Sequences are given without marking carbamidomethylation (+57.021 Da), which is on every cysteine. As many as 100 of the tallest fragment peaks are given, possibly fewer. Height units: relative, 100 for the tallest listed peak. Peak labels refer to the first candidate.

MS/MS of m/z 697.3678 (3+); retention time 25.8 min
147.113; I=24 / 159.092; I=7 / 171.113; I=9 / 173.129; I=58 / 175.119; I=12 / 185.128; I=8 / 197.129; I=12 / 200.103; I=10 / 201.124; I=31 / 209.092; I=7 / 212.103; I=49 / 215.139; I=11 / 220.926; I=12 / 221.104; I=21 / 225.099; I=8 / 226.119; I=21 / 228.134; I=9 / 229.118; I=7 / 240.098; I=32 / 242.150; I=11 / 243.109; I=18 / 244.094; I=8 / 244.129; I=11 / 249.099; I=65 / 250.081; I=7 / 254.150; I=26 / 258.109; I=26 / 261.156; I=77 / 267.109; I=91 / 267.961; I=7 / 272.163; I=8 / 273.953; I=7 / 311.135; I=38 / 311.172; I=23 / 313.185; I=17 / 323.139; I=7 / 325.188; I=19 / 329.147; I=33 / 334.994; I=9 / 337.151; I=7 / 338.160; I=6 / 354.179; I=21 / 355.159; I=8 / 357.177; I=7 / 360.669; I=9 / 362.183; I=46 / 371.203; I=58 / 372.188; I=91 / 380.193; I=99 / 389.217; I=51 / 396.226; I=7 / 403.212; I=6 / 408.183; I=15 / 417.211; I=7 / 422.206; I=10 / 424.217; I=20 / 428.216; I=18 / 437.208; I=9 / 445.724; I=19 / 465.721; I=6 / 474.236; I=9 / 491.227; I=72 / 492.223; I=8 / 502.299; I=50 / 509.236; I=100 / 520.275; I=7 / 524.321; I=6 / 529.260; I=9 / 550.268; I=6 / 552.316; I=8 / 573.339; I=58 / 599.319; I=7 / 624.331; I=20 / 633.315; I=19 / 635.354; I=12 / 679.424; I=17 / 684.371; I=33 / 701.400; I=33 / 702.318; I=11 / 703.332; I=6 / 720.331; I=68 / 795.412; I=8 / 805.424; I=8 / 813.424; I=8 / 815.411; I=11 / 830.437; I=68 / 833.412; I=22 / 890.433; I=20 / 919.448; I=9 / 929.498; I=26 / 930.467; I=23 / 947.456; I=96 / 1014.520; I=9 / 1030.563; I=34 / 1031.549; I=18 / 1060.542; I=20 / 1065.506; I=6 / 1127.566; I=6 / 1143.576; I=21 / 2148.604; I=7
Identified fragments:
mz,ion
147.113,y1 +K
261.156,y2 +N
389.217,y3 +Q
502.299,y4 +I
573.339,y5 +A
701.400,y6 +Q
830.437,y7 +E
929.498,y8 +V
1030.563,y9 +T
267.109,b2 +EH
380.193,b3 +L
509.236,b4 +E
720.331,b6 +PN
360.669,b6^2+
833.412,b7 +L
417.211,b7^2+
890.433,b8 +G
445.724,b8^2+
947.456,b9 +G
474.236,b9^2+
1060.542,b10 +L
244.129,y2-NH3
371.203,y3-H2O
372.188,y3-NH3
684.371,y6-NH3
249.099,b2-H2O
362.183,b3-H2O
491.227,b4-H2O
702.318,b6-H2O
815.411,b7-H2O
437.208,b8-NH3^2+
465.721,b9-NH3^2+
1143.576,b11-H2O
805.424,a7
171.113,int. LG
173.129,int. TV-CO
185.128,int. AI
197.129,int. LT-H2O
200.103,int. QA
201.124,int. TV
212.103,int. PN
215.139,int. LT
228.134,int. NL
229.118,int. VE
240.098,int. EQ-H2O
242.150,int. IQ
243.109,int. QN
254.150,int. GLT-H2O
258.109,int. EQ
272.163,int. GLT
311.135,int. EQA-H2O
313.185,int. QAI
325.188,int. PNL
329.147,int. EQA
357.177,int. VEQ
428.216,int. VEQA
552.316,int. PNLGGL
Match: EHLEPNLGGLTVEQAIQNK
Est. probability: 99%
Chemical formula: C90H148N26O31 | Theoretical neutral mass: 2089.0804 Da | Intensity explained: 80% | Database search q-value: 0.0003 | Order not fixed by the main ion series: E1-H2, P5-N6

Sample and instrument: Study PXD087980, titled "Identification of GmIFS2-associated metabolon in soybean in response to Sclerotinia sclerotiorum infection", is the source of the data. The material is from Glycine max. Digestion: trypsin. Spectra were acquired on Q Exactive.